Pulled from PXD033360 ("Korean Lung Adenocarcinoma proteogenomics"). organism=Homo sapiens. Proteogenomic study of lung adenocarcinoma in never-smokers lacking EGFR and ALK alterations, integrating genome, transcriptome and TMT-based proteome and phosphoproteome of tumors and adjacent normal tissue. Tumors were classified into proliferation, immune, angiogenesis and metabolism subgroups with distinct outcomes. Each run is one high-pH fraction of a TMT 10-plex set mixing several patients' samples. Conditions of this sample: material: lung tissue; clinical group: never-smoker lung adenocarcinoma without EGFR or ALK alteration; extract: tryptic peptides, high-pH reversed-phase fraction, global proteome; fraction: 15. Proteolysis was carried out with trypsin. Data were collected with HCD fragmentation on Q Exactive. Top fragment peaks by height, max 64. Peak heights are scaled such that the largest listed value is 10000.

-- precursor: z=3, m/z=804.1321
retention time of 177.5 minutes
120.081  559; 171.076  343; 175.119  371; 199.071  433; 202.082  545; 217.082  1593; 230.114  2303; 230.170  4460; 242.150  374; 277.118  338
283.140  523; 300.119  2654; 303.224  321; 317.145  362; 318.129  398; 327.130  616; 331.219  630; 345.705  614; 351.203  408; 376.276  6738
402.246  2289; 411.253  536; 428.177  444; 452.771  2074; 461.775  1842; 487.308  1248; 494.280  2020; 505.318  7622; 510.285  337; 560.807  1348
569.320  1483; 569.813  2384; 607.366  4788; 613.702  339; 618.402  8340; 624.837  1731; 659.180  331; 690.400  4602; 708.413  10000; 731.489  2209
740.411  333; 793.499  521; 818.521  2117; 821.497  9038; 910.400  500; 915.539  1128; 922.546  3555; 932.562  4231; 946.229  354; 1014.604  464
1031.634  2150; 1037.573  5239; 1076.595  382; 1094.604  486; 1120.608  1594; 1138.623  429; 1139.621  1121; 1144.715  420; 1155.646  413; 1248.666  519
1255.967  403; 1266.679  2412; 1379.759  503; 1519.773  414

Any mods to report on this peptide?
Yes. Reportable: a TMT 6/10/11-plex tag on the N-terminus and a TMT 6/10/11-plex tag on K17.

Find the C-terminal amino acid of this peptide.
K (lysine).

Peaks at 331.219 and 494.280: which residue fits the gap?
The peaks are 163.061 apart, matching tyrosine (Y) with residue mass 163.063.

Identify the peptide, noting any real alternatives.
(+229.16)-TYLTITDTQLVNSLLEK(+229.16)
Match confidence: confident, 99%

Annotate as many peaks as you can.
b4 708.413
b5 821.497
y3 618.402
y2 505.318
y1 376.276
b7 1037.573
b3 607.366
b4-H2O 690.400
tag ion 230.170
y6 932.562
b6 922.546
internal-TDT-H2O 300.119
b9 1266.679
internal-TQ 230.114
y4 731.489
y7 1031.634
y5 818.521
b2 494.280
b8-H2O 1120.608
internal-TD 217.082
y2-H2O 487.308
y6-NH3 915.539
b1 331.219
internal-NS 202.082
a5 793.499
b9-H2O 1248.666
b10 1379.759
y7-NH3 1014.604
internal-TD-H2O 199.071
b8 1138.623
y8 1144.715
internal-TDT 318.129
internal-QL 242.150
a1 303.224

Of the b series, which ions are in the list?
b1, b2, b3, b4, b5, b6, b7, b8, b9 and b10.